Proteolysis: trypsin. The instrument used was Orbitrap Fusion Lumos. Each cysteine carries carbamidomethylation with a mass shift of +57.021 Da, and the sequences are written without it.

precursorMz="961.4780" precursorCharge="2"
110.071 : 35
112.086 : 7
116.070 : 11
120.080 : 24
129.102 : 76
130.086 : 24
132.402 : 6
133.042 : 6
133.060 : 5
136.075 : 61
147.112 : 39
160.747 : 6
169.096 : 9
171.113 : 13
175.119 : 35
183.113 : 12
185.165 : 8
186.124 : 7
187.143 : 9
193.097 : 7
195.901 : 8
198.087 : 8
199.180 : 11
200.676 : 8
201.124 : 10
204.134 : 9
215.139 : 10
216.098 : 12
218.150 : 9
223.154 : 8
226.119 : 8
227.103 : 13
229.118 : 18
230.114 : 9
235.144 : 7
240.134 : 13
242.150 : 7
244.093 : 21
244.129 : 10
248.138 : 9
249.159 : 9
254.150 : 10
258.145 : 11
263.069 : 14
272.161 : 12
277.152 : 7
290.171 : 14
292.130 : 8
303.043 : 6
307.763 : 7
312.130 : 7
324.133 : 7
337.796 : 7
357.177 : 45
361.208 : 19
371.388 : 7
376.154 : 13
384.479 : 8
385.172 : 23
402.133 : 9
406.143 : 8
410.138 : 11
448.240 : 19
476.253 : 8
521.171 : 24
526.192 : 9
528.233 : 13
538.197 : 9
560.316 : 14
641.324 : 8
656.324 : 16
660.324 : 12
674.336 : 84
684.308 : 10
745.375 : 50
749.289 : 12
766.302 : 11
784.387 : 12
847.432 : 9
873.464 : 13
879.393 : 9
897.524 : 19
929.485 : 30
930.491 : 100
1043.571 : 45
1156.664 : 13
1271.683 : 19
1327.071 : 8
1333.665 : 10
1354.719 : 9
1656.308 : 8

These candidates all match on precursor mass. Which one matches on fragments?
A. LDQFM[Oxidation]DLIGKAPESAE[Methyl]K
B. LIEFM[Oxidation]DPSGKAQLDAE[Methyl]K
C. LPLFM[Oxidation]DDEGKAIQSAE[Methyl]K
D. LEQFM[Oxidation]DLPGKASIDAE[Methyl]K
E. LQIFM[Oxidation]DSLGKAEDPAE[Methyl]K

(A)

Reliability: 0.90
Marked peaks: 147.11 -> y1, 290.17 -> y2, 361.21 -> y3, 448.24 -> y4, 674.34 -> y6, 745.38 -> y7, 873.46 -> y8, 930.49 -> y9, 1043.57 -> y10, 1156.66 -> y11, 1271.68 -> y12, 847.43 -> y15 2+, 229.12 -> b2, 357.18 -> b3, 766.30 -> b6, 879.39 -> b7, 129.10 -> y1-H2O, 130.09 -> y1-NH3, 272.16 -> y2-H2O, 656.32 -> y6-H2O, 1354.72 -> y13-CH4SO, 201.12 -> a2, 929.49 -> precursor-CH4SO 2+, 169.10 -> internal AP, 171.11 -> internal IG, 186.12 -> internal GK, 216.10 -> internal DQ-CO, 227.10 -> internal PE, 244.09 -> internal DQ, 263.07 -> internal M[Oxidation]D, 376.15 -> internal M[Oxidation]DL, 385.17 -> internal APES, 410.14 -> internal FM[Oxidation]D, 528.23 -> internal PESAE[Methyl], 538.20 -> internal DQFM[Oxidation], 120.08 -> immonium F